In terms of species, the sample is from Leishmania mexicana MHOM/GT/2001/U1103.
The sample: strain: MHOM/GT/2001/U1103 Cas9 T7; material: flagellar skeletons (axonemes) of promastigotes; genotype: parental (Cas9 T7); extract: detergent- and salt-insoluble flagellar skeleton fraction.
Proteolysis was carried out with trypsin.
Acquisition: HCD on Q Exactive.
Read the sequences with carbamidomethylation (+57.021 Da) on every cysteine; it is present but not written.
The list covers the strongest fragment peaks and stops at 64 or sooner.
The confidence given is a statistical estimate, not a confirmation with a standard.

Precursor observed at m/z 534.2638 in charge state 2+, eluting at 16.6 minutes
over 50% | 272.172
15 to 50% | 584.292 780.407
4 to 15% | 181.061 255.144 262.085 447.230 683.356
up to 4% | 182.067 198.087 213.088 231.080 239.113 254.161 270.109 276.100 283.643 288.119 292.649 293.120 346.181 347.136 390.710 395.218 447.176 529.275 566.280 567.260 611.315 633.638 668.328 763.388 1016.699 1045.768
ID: TADPVHTGNR
Confidence: confident
Could also be: n/a
Modified residues: none
Calculated monoisotopic mass: 1066.5156 Da
Intensity explained: 31%
Cleavages seen: 5 of 9
From protein: Uncharacterized protein (LMXM_31_0360, E9B2F7)
Location: 240-249
Measured neutral mass: 1066.513 Da
Termini: one end was not made by the enzyme
Order not shown by the fragments: T1-D3, G8-R10
Ions assigned:
270.109: b3-H2O
283.643: y5-H2O++
288.119: b3
292.649: y5++
346.181: y3
390.710: y7++
447.230: y4
566.280: y5-H2O
567.260: y5-NH3
584.292: y5
683.356: y6
763.388: y7-NH3
780.407: y7